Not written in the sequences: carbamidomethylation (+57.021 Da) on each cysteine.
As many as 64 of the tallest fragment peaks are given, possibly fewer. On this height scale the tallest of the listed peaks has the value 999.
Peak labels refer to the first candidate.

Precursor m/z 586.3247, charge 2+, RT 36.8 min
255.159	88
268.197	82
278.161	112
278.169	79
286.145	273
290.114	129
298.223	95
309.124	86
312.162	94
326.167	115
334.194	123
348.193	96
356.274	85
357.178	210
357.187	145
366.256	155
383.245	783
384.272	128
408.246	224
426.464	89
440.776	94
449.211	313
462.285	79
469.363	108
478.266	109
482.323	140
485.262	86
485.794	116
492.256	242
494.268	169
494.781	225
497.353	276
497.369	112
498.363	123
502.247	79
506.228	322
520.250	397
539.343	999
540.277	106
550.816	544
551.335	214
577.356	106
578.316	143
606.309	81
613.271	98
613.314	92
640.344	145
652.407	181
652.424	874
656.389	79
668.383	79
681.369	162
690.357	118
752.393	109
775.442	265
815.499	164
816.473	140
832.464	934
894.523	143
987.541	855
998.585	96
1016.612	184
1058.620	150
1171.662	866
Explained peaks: 383.245 -> y3, 482.323 -> y4, 539.343 -> y5, 652.407 -> y6, 815.499 -> y7, 408.246 -> y7 2+, 987.541 -> y9, 494.268 -> y9 2+, 550.816 -> y10 2+, 357.178 -> b4, 520.250 -> b5, 690.357 -> b7, 485.262 -> y9-H2O 2+, 998.585 -> b10-H2O, 1171.662 -> precursor, 286.145 -> internal LGD, 449.211 -> internal LGDY
Suggested sequence: ALGDYLGVKVH, secure, 99%
Molecular formula: C54H86N14O15
Calculated mass: 1170.6397 Da
Error: -4.1 ppm
Intensity explained: 45%
Bond coverage: 7 of 10
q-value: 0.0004
Neutral mass: 1170.635 Da

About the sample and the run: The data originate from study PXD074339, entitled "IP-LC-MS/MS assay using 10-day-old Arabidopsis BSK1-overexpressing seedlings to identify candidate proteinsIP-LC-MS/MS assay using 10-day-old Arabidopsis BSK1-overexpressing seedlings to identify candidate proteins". Species: Arabidopsis thaliana. Recorded for this sample: material: seedlings; time: 10 days; extract: anti-GFP immunoprecipitation. The digestion used trypsin. Measured on timsTOF Pro (CID).